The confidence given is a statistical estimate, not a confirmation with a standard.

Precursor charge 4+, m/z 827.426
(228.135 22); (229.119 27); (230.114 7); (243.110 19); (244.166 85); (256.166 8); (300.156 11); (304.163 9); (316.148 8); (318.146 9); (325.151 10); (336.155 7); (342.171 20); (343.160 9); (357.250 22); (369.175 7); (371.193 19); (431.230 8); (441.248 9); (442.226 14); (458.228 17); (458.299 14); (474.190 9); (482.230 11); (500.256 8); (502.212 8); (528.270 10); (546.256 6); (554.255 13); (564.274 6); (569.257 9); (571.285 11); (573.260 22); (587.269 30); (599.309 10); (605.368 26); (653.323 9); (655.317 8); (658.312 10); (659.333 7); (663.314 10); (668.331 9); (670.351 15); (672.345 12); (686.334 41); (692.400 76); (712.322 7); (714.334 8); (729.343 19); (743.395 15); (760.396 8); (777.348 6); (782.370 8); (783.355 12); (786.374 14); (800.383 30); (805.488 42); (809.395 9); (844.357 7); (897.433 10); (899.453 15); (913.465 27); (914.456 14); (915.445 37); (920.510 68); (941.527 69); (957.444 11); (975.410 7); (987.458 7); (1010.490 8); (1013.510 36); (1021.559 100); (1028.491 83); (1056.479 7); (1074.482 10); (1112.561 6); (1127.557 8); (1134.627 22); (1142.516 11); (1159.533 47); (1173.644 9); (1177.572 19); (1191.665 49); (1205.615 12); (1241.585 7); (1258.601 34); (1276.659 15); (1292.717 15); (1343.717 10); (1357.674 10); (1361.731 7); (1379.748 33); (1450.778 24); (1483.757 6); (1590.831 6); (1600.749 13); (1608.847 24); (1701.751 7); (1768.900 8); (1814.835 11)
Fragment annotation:
228.135: internal-NI
229.119: internal-EV
230.114: internal-SAA
243.110: internal-QN
244.166: y2+
256.166: b3+
300.156: internal-IAD
316.148: internal-SEV
318.146: internal-SFT-H2O
325.151: internal-EVN-H2O
336.155: internal-SFT
343.160: internal-EVN
357.250: y3+
371.193: b4+
441.248: internal-VVQN
458.228: b5+
458.299: y4+
569.257: b6-H2O+
587.269: b6+
605.368: y5+
668.331: b7-H2O+
686.334: b7+
692.400: y6+
782.370: b8-H2O+
783.355: b8-NH3+
800.383: b8+
805.488: y7+
913.465: b9+
920.510: y8+
1010.490: b10-H2O+
1021.559: y9+
1028.491: b10+
1142.516: b11-NH3+
1159.533: b11+
1173.644: y11-H2O+
1191.665: y11+
1241.585: b12-NH3+
1258.601: b12+
1292.717: y12+
1357.674: b13+
1361.731: y13-H2O+
1379.748: y13+
1450.778: y14+
1590.831: y16-H2O+
1608.847: y16+
Best candidate: AIADSEVNIDMVVQNVSAASTGLTDISFTLPK
ID confidence: high, 99%
Not ruled out: none
Theoretical neutral mass: 3305.6701 Da; Bond coverage: 24 of 31; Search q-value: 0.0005; Protein's organism: Streptomyces rimosus; Neutral mass: 3305.675 Da; Order not shown by the fragments: A1-A3, Q14-V16, S17-A18, G22-L23, P31-K32

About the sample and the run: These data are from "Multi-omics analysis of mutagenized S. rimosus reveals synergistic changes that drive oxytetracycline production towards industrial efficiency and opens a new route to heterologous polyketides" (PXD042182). The biological source of the sample is Streptomyces rimosus subsp. rimosus. Conditions of this sample: material: cells. enzyme=trypsin. Which instrument? Q Exactive HF. Peaks come from MaxQuant's processed lists, in which most multiply charged fragments are given as 1+.